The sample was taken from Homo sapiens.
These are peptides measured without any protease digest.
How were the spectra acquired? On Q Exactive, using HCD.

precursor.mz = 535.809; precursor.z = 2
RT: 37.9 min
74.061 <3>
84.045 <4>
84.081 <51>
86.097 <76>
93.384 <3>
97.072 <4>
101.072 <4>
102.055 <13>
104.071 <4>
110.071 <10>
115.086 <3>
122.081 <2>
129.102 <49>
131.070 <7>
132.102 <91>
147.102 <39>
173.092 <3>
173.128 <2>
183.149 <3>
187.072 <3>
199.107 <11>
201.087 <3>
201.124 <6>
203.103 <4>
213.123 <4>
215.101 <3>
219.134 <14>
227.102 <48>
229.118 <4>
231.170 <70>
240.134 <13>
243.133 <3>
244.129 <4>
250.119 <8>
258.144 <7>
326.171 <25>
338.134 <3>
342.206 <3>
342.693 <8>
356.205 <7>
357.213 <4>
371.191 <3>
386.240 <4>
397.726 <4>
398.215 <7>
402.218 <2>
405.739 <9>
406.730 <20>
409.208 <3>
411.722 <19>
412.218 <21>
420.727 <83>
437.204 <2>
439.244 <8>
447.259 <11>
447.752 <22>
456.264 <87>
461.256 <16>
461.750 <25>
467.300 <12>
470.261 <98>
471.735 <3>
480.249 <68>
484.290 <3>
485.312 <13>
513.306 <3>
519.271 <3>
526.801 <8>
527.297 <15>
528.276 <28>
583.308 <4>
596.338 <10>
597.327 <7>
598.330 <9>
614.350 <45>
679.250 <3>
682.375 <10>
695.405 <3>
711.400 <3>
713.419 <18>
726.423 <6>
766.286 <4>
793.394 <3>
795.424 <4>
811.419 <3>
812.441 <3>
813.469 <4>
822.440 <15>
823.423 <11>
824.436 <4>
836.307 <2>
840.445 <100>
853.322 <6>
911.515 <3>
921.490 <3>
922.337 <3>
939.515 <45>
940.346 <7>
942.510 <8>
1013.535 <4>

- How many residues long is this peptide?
  9 residues.

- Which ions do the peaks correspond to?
  y1 +L	132.102
y2 +V	231.170
y7	813.469
y8 +E	942.510
b2 +KE	258.144
b3 +K	386.240
b4 +V	485.312
b5 +E	614.350
b6 +P	711.400
b6^2	356.205
b7 +E	840.445
b7^2	420.727
b8 +V	939.515
b8^2	470.261
y3-H2O	342.206
b2-H2O	240.134
b4-H2O	467.300
b5-H2O	596.338
b5-NH3	597.327
b7-H2O	822.440
b7-NH3	823.423
b7-H2O^2	411.722
b7-NH3^2	412.218
b8-H2O^2	461.256
b8-NH3^2	461.750
a8	911.515
p-H2O^2	526.801
p-NH3^2	527.297
EP-CO internal	199.107
VE-CO internal	201.124
EP internal	227.102
VE internal	229.118
VEP internal	326.171
EKV internal	357.213
imm. E-H2O	84.045
imm. K-NH3	84.081
imm. L/I	86.097
imm. E	102.055

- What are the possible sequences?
  1. KEKVEPEVL	99%

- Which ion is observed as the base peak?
  m/z 840.445, ion b7, the first 7 residues (KEKVEPE), charge 1+.

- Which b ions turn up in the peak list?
  b2, b3, b4, b5, b6, b7 and b8.

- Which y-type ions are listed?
  y1, y2, y7 and y8.